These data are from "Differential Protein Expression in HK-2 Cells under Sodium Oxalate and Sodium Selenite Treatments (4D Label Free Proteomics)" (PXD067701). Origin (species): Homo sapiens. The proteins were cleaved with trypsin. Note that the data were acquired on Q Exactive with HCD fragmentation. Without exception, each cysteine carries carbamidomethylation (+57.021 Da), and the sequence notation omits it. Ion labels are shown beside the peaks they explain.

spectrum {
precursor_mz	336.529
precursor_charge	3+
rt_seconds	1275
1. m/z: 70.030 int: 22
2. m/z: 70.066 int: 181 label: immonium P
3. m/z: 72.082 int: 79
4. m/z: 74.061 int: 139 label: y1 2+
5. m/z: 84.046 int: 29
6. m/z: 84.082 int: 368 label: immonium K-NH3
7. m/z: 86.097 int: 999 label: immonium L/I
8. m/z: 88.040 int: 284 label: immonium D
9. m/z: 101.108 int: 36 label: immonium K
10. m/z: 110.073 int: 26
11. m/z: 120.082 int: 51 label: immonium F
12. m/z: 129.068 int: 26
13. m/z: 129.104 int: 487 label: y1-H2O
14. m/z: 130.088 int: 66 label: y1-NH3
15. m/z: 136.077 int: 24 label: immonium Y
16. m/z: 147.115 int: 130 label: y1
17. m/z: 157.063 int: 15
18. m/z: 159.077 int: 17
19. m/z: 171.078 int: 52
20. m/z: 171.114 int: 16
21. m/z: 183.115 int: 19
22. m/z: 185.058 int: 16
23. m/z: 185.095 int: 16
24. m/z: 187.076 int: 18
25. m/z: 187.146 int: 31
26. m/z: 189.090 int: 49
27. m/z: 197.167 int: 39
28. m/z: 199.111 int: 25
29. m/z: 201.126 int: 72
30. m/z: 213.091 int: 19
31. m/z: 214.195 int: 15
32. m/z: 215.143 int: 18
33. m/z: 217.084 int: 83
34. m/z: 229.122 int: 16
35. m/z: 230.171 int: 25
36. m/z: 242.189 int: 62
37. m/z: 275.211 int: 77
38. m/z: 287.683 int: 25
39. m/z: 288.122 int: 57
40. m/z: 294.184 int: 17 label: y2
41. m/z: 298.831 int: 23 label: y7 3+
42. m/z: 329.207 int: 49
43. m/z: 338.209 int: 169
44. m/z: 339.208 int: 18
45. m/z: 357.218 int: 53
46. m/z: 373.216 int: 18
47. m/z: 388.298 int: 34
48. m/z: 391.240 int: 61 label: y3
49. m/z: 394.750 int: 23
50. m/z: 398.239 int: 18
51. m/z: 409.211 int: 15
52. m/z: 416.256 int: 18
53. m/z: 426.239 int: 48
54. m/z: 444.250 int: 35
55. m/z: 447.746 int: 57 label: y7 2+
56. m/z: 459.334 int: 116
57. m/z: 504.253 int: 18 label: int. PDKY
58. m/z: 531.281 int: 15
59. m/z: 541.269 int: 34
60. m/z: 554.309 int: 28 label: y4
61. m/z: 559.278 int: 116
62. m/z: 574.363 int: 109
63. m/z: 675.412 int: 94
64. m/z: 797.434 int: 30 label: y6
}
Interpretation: LPDKYPFK
P(correct): 0.75